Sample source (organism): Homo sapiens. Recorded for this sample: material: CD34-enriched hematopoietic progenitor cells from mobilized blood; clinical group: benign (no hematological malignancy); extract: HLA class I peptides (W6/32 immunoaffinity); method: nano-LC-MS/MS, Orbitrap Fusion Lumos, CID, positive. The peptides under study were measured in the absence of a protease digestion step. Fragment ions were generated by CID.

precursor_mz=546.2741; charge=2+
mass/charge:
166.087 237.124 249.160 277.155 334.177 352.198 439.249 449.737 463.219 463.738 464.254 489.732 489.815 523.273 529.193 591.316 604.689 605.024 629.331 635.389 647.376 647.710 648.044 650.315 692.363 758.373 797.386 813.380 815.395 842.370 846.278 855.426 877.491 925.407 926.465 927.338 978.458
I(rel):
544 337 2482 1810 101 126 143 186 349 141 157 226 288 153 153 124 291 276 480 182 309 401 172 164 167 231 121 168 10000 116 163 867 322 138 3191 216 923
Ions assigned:
166.087 y1
237.124 y2
629.331 y5
758.373 y6
815.395 y7
978.458 y8
489.732 y8²⁺
277.155 b2
334.177 b3
463.219 b4
591.316 b5
692.363 b6
855.426 b7
926.465 b8
463.738 b8²⁺
797.386 y7-H2O
249.160 a2
464.254 internal KTYA
Shortlist:
1) IYGEKTYAF (prob. 99%)
Modifications: none
Theoretical neutral mass: 1090.5335 Da
Error: +0.1 ppm
Matched intensity: 85%
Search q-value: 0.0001
Measured neutral mass: 1090.534 Da
Residues the ladder does not order: none